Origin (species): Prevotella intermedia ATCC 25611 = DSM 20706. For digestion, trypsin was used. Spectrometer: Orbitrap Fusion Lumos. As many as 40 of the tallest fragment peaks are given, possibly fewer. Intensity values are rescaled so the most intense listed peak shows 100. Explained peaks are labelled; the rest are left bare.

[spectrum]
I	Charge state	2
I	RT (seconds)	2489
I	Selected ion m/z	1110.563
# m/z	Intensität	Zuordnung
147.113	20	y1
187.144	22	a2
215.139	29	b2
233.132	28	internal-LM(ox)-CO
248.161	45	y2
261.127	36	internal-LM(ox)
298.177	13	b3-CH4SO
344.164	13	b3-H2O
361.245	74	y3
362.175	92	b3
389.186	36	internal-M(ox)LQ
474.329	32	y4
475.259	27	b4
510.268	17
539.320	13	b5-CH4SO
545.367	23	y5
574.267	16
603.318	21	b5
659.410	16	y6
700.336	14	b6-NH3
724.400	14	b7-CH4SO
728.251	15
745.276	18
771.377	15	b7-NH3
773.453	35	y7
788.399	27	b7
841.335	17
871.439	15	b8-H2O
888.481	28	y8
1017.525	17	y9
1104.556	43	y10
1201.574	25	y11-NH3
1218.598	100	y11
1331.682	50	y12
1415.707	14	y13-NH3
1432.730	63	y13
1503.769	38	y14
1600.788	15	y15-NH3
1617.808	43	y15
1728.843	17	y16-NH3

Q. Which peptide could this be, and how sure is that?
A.
#1 TLM(ox)LQNATINSEDNNAILTK (confidence 0.99)

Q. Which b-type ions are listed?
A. b2, b3, b4, b5 and b7.